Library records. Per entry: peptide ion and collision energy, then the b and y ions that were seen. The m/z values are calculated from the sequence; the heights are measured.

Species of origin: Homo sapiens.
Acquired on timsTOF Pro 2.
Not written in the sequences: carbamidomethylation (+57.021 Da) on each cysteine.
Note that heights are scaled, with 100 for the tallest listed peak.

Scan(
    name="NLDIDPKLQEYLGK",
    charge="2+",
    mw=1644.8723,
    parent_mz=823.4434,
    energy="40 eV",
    mz_values=[204.134, 228.134, 317.218, 343.161, 456.245, 480.282, 571.272, 609.324, 737.383, 796.420, 850.467, 909.504, 978.562, 1037.563, 1075.615, 1166.605, 1190.642, 1303.726, 1418.753, 1442.753],
    intensity_values=[64, 45, 51, 100, 41, 35, 46, 32, 74, 47, 60, 43, 30, 35, 46, 18, 35, 25, 41, 22],
    ion=["y2+", "b2+", "y3+", "b3+", "b4+", "y4+", "b5+", "y5+", "y6+", "b7+", "y7+", "b8+", "y8+", "b9+", "y9+", "b10+", "y10+", "y11+", "y12+", "b12+"]
)

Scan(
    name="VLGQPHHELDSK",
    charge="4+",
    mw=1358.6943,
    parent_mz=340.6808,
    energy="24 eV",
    mz_values=[234.145, 349.172, 364.682, 433.212, 462.256, 481.738, 574.278, 591.298, 632.352, 728.357, 865.416, 962.469],
    intensity_values=[79, 30, 19, 70, 10, 67, 70, 11, 27, 100, 28, 45],
    ion=["y2+", "y3+", "y6++", "y7++", "y4+", "y8++", "y10++", "y5+", "b6+", "y6+", "y7+", "y8+"]
)

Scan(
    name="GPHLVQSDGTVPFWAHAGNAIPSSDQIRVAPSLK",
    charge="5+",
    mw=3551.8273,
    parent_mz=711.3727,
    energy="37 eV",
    mz_values=[292.140, 442.290, 444.282, 496.743, 504.293, 506.319, 515.319, 546.278, 607.349, 632.352, 650.865, 699.391, 719.383, 755.933, 791.452, 834.410, 865.426, 876.984, 891.432, 912.502, 992.480, 1011.631, 1021.995, 1091.548, 1213.690, 1300.722, 1397.775],
    intensity_values=[41, 50, 44, 31, 51, 55, 36, 41, 30, 26, 64, 100, 36, 22, 41, 27, 35, 34, 33, 37, 60, 40, 32, 60, 36, 35, 27],
    ion=["b3+", "y8++", "y4+", "b10++", "b5+", "y9++", "y5+", "b11++", "y11++", "b6+", "y12++", "y13++", "b7+", "y14++", "y15++", "b8+", "b16++", "y17++", "b9+", "y18++", "b10+", "y9+", "b20++", "b11+", "y11+", "y12+", "y13+"]
)

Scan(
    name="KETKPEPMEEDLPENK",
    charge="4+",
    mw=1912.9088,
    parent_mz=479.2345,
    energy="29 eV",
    mz_values=[359.193, 390.198, 471.242, 487.227, 487.251, 487.287, 535.763, 584.340, 600.284, 600.335, 657.798, 713.383, 810.436, 844.405, 941.476, 973.447],
    intensity_values=[31, 54, 20, 37, 100, 22, 42, 43, 32, 25, 50, 25, 13, 25, 53, 40],
    ion=["b3+", "y3+", "b8++", "y8++", "y4+", "b4+", "b9++", "b5+", "b10++", "y5+", "b11++", "b6+", "b7+", "y7+", "b8+", "y8+"]
)

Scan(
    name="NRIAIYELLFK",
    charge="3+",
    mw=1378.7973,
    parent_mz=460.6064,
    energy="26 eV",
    mz_values=[384.235, 455.272, 520.349, 568.357, 649.392, 731.420, 812.455, 860.462],
    intensity_values=[89, 66, 65, 100, 44, 21, 53, 6],
    ion=["b3+", "b4+", "y4+", "b5+", "y5+", "b6+", "y6+", "b7+"]
)

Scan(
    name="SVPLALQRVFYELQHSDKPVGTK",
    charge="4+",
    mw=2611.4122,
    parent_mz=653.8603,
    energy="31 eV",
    mz_values=[484.762, 501.303, 548.791, 605.333, 629.398, 744.425, 751.386, 831.457, 968.516, 1016.534, 1096.575, 1108.595],
    intensity_values=[48, 95, 92, 54, 42, 49, 81, 100, 33, 63, 74, 72],
    ion=["y9++", "y5+", "y10++", "y11++", "y6+", "y7+", "y13++", "y8+", "y9+", "y17++", "y10+", "y19++"]
)

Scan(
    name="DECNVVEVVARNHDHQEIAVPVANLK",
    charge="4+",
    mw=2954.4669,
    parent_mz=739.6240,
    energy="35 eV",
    mz_values=[245.077, 321.203, 370.737, 374.240, 405.107, 445.277, 519.150, 544.345, 618.219, 641.398, 659.878, 717.287, 717.391, 740.466, 785.920, 811.504, 842.942, 846.330, 887.900, 924.588, 951.929, 956.511, 1006.045, 1053.630, 1055.579, 1108.511, 1120.101, 1158.045, 1181.689],
    intensity_values=[66, 69, 71, 48, 25, 56, 73, 36, 30, 100, 45, 48, 52, 35, 42, 36, 39, 36, 64, 49, 56, 35, 47, 52, 58, 64, 25, 49, 34],
    ion=["b2+", "y6++", "y7++", "y3+", "b3+", "y4+", "b4+", "y5+", "b5+", "y6+", "y12++", "b6+", "y13++", "y7+", "y14++", "y8+", "y15++", "b7+", "b15++", "y9+", "b16++", "y17++", "y18++", "y10+", "y19++", "b19++", "y20++", "b20++", "y11+"]
)

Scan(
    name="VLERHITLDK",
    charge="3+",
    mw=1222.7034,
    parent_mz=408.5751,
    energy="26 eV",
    mz_values=[262.140, 318.185, 375.224, 425.251, 441.761, 476.271, 481.793, 498.303, 506.283, 539.306, 562.825, 589.356, 635.362, 726.414, 748.446, 849.494, 882.516, 1011.558],
    intensity_values=[54, 36, 25, 31, 49, 57, 50, 28, 100, 41, 44, 26, 37, 27, 18, 17, 17, 26],
    ion=["y2+", "b5++", "y3+", "b7++", "y7++", "y4+", "b8++", "b4+", "y8++", "b9++", "y9++", "y5+", "b5+", "y6+", "b6+", "b7+", "y7+", "y8+"]
)

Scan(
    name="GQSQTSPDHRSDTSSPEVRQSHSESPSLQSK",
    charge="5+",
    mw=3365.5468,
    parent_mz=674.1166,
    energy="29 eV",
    mz_values=[273.119, 330.190, 401.178, 562.320, 659.372, 746.404, 899.385, 962.479, 1099.538],
    intensity_values=[41, 100, 42, 38, 25, 34, 38, 34, 17],
    ion=["b3+", "y6++", "b4+", "y5+", "y6+", "y7+", "b17++", "y9+", "y10+"]
)

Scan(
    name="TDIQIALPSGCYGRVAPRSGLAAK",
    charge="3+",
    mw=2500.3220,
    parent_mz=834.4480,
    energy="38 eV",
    mz_values=[217.082, 330.166, 458.225, 571.309, 642.346, 755.430, 781.915, 799.478, 825.431, 873.957, 930.499, 966.018, 969.584, 1022.560, 1086.589, 1143.131],
    intensity_values=[14, 14, 30, 56, 49, 14, 10, 11, 13, 92, 38, 100, 1, 47, 44, 15],
    ion=["b2+", "b3+", "b4+", "b5+", "b6+", "b7+", "y15++", "y8+", "y16++", "y17++", "y18++", "y19++", "y10+", "y20++", "y21++", "y22++"]
)

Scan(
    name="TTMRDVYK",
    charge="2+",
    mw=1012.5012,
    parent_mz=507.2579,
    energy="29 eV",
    mz_values=[203.103, 310.176, 409.245, 490.244, 524.271, 605.271, 680.373, 704.340, 811.413, 867.403, 912.461],
    intensity_values=[47, 56, 47, 28, 45, 67, 39, 49, 100, 74, 29],
    ion=["b2+", "y2+", "y3+", "b4+", "y4+", "b5+", "y5+", "b6+", "y6+", "b7+", "y7+"]
)

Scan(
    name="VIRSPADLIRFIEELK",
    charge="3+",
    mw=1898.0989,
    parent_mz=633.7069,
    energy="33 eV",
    mz_values=[260.197, 369.261, 389.239, 561.343, 580.856, 634.877, 638.369, 691.419, 722.414, 739.410, 755.941, 765.930, 778.435, 820.462, 852.494, 877.004, 965.578, 1047.620],
    intensity_values=[37, 37, 5, 100, 71, 34, 72, 73, 20, 49, 30, 55, 32, 60, 42, 96, 32, 6],
    ion=["y2+", "b3+", "y3+", "b10++", "y9++", "b11++", "y10++", "b12++", "y12++", "b7+", "b13++", "y13++", "y6+", "b14++", "b8+", "b15++", "b9+", "y8+"]
)

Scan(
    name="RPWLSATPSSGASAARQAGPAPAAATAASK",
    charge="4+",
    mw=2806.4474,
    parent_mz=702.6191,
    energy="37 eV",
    mz_values=[305.182, 376.219, 394.219, 406.724, 429.738, 440.240, 477.267, 478.264, 498.767, 548.304, 570.793, 606.323, 619.341, 640.357, 684.373, 690.378, 711.394, 719.892, 755.410, 787.431, 798.916, 798.926, 812.441, 834.445, 858.468, 862.956, 898.464, 906.472, 926.974, 949.988, 955.521, 996.526, 998.514, 1011.019, 1012.542, 1083.558, 1083.579, 1084.556, 1140.580, 1211.617, 1211.638],
    intensity_values=[38, 50, 57, 44, 38, 35, 41, 50, 35, 68, 53, 49, 32, 46, 53, 38, 44, 49, 52, 94, 53, 68, 100, 71, 37, 53, 39, 40, 20, 17, 33, 21, 56, 29, 33, 38, 15, 19, 19, 21, 20],
    ion=["y3+", "y4+", "y9++", "b7++", "y10++", "b3+", "y5+", "y11++", "b9++", "y6+", "b11++", "y14++", "y7+", "b5+", "y15++", "y8+", "b6+", "y16++", "y17++", "y9+", "b16++", "y18++", "b7+", "y19++", "y10+", "y20++", "b18++", "y21++", "b19++", "y22++", "y11+", "b9+", "y23++", "b21++", "y12+", "b10+", "y13+", "y25++", "b11+", "b12+", "y14+"]
)